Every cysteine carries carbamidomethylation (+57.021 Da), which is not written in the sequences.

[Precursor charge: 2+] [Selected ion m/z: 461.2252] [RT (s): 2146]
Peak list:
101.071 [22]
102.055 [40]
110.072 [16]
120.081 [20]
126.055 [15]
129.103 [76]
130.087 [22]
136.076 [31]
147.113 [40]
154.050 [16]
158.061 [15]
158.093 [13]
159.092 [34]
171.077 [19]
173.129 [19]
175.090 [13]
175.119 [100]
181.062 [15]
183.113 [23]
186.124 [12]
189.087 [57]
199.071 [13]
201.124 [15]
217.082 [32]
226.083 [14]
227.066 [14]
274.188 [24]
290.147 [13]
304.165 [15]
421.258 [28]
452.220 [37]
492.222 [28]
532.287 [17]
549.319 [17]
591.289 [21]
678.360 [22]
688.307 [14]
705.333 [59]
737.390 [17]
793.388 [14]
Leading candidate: QDEQFVR (prob. 99%)
Modifications: none | Theoretical neutral mass: 920.4352 Da | Error: +0.7 ppm | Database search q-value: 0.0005 | Order not fixed by the main ion series: none
Ions assigned: [(101.07, "a1"), (102.06, "E immonium"), (120.08, "F immonium"), (158.09, "y1-NH3"), (175.12, "y1"), (226.08, "b2-H2O"), (227.07, "b2-NH3"), (274.19, "y2"), (421.26, "y3"), (452.22, "precursor-H2O++"), (532.29, "y4-NH3"), (549.32, "y4"), (678.36, "y5"), (793.39, "y6")]

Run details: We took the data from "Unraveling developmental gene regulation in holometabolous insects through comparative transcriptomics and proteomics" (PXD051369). Organism(s): Bombyx mori. Sample conditions: material: whole animal; time: pupa, day 3 post-pupation; stage: pupa. The digestion used trypsin. Spectra were recorded on Orbitrap Exploris 480 using HCD fragmentation.